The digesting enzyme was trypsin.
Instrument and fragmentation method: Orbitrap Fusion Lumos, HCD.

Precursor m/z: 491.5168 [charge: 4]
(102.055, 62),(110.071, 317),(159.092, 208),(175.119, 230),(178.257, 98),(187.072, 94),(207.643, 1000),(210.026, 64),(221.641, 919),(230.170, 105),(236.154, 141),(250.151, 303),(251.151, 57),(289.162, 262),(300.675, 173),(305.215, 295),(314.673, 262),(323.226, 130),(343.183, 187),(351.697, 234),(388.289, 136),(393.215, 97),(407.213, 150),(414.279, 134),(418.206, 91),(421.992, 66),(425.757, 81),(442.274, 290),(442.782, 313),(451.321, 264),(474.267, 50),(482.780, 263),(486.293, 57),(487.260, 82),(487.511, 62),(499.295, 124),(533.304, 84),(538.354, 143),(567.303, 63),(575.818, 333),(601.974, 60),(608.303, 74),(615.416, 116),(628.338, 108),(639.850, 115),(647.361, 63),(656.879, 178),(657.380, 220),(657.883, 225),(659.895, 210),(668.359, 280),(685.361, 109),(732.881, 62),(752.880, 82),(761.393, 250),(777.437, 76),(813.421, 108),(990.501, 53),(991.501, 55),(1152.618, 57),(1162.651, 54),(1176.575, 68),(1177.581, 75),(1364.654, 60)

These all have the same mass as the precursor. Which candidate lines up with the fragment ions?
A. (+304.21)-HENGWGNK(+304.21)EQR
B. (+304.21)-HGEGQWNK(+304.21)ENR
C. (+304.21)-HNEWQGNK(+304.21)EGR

Candidate B: (+304.21)-HGEGQWNK(+304.21)ENR. The matched b and y ions number 7 for A, 20 for B and 8 for C.

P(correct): 0.99
Explained peaks: 102.055 immonium E, 110.071 immonium H, 159.092 immonium W, 175.119 y1, 187.072 internal GE, 221.641 b1^2+, 250.151 b2^2+, 289.162 y2, 305.215 tag ion, 314.673 b3^2+, 343.183 b4^2+, 407.213 b5^2+, 414.279 a1, 418.206 y3, 425.757 y4^2+, 442.274 b1, 474.267 y5-NH3^2+, 482.780 y5^2+, 487.260 p-NH3^4+, 487.511 p-NH3^4+ iso1, 499.295 b2, 567.303 y6-NH3^2+, 575.818 y6^2+, 628.338 b3, 639.850 y7^2+, 668.359 y8^2+, 685.361 b4, 732.881 y9^2+, 752.880 y10-NH3^2+, 761.393 y10^2+, 813.421 b5